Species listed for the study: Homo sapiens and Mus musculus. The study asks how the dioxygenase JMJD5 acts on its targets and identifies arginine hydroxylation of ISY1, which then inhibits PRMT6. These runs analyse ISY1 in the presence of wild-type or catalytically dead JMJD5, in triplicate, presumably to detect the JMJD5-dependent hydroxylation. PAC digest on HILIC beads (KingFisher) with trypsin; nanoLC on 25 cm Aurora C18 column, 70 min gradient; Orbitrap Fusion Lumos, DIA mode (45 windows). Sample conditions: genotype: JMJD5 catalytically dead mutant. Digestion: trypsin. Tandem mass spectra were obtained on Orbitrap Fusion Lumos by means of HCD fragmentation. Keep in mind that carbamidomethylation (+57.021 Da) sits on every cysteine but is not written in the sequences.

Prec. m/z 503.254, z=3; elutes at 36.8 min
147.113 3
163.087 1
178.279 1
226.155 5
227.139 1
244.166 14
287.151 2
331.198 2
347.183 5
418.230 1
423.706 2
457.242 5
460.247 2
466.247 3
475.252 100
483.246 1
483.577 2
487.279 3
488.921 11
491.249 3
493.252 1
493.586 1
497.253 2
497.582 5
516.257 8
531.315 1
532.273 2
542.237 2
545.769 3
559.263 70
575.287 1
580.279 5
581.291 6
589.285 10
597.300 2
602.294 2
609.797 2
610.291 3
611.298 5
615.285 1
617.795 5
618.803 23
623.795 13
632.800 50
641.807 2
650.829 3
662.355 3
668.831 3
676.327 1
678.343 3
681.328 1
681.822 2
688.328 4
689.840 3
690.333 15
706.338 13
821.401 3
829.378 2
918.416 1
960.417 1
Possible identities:
- [Carbamyl]-FRPDMRMLSSPK (85%)
PTMs: carbamylation on the N-terminus
Formula: C64H106N20O18S2
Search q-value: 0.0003
Measured neutral mass: 1506.740 Da
What each peak is: y(1) (147.113) | a(1) (163.087) | y(2)-H2O (226.155) | y(2)-NH3 (227.139) | y(2) (244.166) | y(3) (331.198) | b(2) (347.183) | y(4) (418.230) | b(6)^2 (423.706) | y(8)-H2O^2 (466.247) | y(8)^2 (475.252) | precursor-H2O^3 (497.253) | precursor-NH3^3 (497.582) | y(5) (531.315) | internal MRML (532.273) | b(4)-NH3 (542.237) | b(8)^2 (545.769) | b(4) (559.263) | b(9)-H2O^2 (580.279) | y(10)^2 (581.291) | b(9)^2 (589.285) | b(10)-H2O^2 (623.795) | b(10)^2 (632.800) | y(11)-NH3^2 (650.829) | y(6) (662.355) | b(11)^2 (681.328) | b(6)-NH3 (829.378) | b(7)-NH3 (960.417)